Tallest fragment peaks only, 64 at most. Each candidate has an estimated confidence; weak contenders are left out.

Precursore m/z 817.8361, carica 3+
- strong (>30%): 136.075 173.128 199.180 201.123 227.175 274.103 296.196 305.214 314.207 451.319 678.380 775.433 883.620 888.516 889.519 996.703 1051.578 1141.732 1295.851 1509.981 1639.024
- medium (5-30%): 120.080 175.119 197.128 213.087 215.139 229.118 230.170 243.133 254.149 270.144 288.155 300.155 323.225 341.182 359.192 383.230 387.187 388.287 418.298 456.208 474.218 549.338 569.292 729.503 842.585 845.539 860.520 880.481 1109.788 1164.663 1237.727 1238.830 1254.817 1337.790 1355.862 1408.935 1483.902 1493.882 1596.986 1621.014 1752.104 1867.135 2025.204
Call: ILSISADIETIGEILK(+304.21)K(+304.21) (prob. 0.99)
PTMs: a TMTpro tag on K16 and a TMTpro tag on K17
Matched intensity: 46%
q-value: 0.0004
Precursor neutral mass: 2450.486 Da
Order taken from the database: S5-A6
What each peak is:
m/z 451.32: y1+
m/z 883.62: y2+
m/z 996.70: y3+
m/z 1109.79: y4+
m/z 1238.83: y5+
m/z 1295.85: y6+
m/z 1408.94: y7+
m/z 1509.98: y8+
m/z 1639.02: y9+
m/z 1752.10: y10+
m/z 1867.14: y11+
m/z 2025.20: y13+
m/z 227.18: b2+
m/z 314.21: b3+
m/z 1621.01: y9-H2O+
m/z 296.20: b3-H2O+
m/z 199.18: a2+
m/z 270.14: internal SIS-H2O
m/z 274.10: internal SAD
m/z 288.16: internal SIS
m/z 300.16: internal ADI
m/z 359.19: internal SISA
m/z 387.19: internal ISAD
m/z 305.21: whole tag

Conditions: Material from Mus musculus was analysed. The sample: material: chondrocytes; extract: total protein (unenriched); fraction: 01. Protease: trypsin. These spectra were measured on Orbitrap Fusion Lumos.